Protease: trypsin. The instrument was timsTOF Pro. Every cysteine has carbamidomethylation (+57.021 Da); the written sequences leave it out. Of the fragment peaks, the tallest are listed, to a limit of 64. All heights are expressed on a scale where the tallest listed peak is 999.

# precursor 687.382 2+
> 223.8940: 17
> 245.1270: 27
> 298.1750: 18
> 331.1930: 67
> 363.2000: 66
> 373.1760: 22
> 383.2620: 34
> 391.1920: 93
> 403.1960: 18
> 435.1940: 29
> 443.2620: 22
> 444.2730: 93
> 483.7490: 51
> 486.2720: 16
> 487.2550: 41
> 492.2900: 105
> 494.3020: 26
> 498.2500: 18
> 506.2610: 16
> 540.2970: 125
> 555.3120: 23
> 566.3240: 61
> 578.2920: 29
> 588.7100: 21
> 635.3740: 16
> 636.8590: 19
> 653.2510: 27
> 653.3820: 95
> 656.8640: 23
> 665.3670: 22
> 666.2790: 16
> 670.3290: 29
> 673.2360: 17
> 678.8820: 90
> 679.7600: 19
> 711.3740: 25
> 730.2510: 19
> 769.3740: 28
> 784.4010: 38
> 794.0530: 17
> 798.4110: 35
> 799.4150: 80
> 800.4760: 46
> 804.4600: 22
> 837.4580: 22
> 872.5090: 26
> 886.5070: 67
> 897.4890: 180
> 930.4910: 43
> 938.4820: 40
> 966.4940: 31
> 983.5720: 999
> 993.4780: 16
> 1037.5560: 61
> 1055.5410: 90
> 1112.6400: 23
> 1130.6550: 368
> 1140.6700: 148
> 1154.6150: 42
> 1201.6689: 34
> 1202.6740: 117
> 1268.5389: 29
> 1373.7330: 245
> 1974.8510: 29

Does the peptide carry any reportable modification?
No, none.

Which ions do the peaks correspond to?
331.1930 y3 | 444.2730 y4 | 886.5070 y8 | 983.5720 y9 | 492.2900 y9++ | 1130.6550 y10 | 1201.6689 y11 | 636.8590 y12++ | 391.1920 b4 | 930.4910 b9 | 555.3120 y5-H2O | 1112.6400 y10-H2O | 363.2000 a4 | 678.8820 parent-NH3++ | 245.1270 internal-FP | 298.1750 internal-PSL | 403.1960 internal-AFPS | 540.2970 internal-PSLLE | 653.3820 internal-PSLLEI

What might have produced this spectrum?
TAAFPSLLEIPSK (very high, 99%)

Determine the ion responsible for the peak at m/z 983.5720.
The signal at m/z 983.5720 is annotated y9: the last 9 residues (PSLLEIPSK), charge 1+.

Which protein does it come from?
V-type proton ATPase subunit F (PDIGIT_LOCUS10569, A0A9W4UMN4), residues 91 to 103.

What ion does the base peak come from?
The ion y9 accounts for m/z 983.5720: the last 9 residues (PSLLEIPSK), charge 1+.